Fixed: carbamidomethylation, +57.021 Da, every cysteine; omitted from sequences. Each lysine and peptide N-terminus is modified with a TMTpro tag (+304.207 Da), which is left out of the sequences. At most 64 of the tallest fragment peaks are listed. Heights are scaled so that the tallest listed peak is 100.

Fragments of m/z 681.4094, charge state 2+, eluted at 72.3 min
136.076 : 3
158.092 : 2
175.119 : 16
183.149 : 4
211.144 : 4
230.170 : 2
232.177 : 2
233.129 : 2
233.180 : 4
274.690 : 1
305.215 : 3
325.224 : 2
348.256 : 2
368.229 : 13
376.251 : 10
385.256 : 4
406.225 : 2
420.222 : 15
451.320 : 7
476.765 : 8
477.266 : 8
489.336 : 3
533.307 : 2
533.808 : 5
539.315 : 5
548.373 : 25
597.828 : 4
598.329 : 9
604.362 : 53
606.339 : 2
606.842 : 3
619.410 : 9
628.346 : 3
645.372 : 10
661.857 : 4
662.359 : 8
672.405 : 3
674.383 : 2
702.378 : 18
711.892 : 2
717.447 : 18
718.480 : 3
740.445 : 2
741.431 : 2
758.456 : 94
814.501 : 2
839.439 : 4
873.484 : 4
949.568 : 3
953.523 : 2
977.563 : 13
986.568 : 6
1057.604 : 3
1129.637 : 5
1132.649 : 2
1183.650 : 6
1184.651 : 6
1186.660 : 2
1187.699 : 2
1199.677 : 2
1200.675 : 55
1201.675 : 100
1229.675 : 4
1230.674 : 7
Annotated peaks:
- 175.119: y1
- 385.256: y3
- 645.372: y5
- 758.456: y6
- 873.484: y7
- 986.568: y8
- 376.251: b1
- 489.336: b2
- 604.362: b3
- 717.447: b4
- 814.501: b5
- 977.563: b6
- 1187.699: b8
- 158.092: y1-NH3
- 368.229: y3-NH3
- 628.346: y5-NH3
- 741.431: y6-NH3
- 348.256: a1
- 949.568: a6
- 672.405: parent-H2O²⁺
- 183.149: int(LP-CO)
- 211.144: int(LP)
- 136.076: Imm-Y
- 305.215: intact tag
Putative peptide: ALDLPYPLR (confidence 99%)
Modifications: only the fixed ones; Precursor error: +0.2 ppm; Explained intensity: 44%; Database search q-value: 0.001; Species: Mus musculus

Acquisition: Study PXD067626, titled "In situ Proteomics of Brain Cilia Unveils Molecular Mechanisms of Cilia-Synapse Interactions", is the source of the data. This one is from Mus musculus. Digestion: trypsin. Fragmented by HCD.